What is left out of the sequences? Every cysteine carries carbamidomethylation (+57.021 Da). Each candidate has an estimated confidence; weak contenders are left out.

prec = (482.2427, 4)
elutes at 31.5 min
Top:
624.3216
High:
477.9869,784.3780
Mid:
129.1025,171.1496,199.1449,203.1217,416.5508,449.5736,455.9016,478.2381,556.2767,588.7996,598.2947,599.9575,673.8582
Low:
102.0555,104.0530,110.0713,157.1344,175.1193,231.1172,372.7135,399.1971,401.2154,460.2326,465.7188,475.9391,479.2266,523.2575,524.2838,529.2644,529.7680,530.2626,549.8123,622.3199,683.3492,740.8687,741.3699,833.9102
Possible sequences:
1. KMVSDAVHKREDEPER - 99%
Error: -0.4 ppm | Explained intensity: 46% | Bond coverage: 11 of 15
Fragment assignments: y1 175.1193; y3 401.2154; y4 530.2626; y7++ 465.7188; y8++ 529.7680; y9++ 598.2947; y9+++ 399.1971; y11++ 683.3492; y11+++ 455.9016; y12++ 740.8687; y13++ 784.3780; y13+++ 523.2575; y14++ 833.9102; y14+++ 556.2767; y15+++ 599.9575; p-NH3++++ 477.9869; Imm-E 102.0555; Imm-M 104.0530; Imm-H 110.0713; p-NH3++++ 13C 478.2381; y12++ 13C 741.3699

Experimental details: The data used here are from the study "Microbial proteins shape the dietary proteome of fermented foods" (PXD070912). Recorded for this sample: material: tempeh; extract: SDS lysate, S-Trap tryptic peptides. For digestion, trypsin was used. Which instrument and fragmentation? Orbitrap Exploris 480 and HCD.